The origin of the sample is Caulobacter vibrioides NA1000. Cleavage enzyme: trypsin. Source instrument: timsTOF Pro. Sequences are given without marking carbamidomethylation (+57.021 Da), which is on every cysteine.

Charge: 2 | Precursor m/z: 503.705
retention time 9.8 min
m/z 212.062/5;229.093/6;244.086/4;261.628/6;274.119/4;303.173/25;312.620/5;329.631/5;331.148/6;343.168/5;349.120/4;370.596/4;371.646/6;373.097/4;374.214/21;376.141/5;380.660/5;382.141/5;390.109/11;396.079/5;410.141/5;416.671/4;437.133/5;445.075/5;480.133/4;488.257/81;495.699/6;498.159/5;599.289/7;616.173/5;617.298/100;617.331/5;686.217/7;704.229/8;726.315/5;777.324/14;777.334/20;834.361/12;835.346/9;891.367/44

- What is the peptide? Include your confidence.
  N(deam)GGCENAAGR (99%)

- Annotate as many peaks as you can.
  303.173 [y3], 374.214 [y4], 380.660 [y7-NH3(2+)], 390.109 [b4], 488.257 [y5], 599.289 [y6-H2O], 616.173 [b6-NH3], 617.298 [y6], 686.217 [b7-H2O], 704.229 [b7], 777.334 [y7], 834.361 [y8], 891.367 [y9]

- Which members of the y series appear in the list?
  y3, y4, y5, y6, y7, y8 and y9.

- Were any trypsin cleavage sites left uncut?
  Missed sites: 0.

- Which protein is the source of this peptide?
  Chaperone protein DnaJ (dnaJ, P22305), residues 35 to 44.

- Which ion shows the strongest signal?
  m/z 617.298: y6, the last 6 residues (ENAAGR), charge 1+.